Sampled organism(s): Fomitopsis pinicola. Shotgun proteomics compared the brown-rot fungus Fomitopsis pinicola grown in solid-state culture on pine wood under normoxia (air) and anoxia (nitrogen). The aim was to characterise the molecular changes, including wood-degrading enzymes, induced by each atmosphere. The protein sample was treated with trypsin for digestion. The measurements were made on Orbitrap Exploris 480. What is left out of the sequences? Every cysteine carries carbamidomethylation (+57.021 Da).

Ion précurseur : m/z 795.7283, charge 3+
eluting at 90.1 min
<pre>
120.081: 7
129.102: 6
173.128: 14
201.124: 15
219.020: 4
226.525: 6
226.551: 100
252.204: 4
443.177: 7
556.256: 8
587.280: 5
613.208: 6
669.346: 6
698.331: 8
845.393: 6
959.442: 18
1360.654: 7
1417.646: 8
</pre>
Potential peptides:
1) SIVPCANILGGGSSINFQMYTR (confidence 0.90)
Modifications: only the fixed ones | Theoretical neutral mass: 2384.1617 Da | Precursor error: +0.6 ppm | Share of listed intensity explained: 38% | Backbone bonds with an ion: 6 of 21 | Measured neutral mass: 2384.163 Da
Peak labels: 120.081 is immonium F, 173.128 is a_2, 201.124 is b_2, 556.256 is internal PCANI, 698.331 is y_5, 845.393 is y_6, 959.442 is y_7, 1360.654 is y_12, 1417.646 is y_13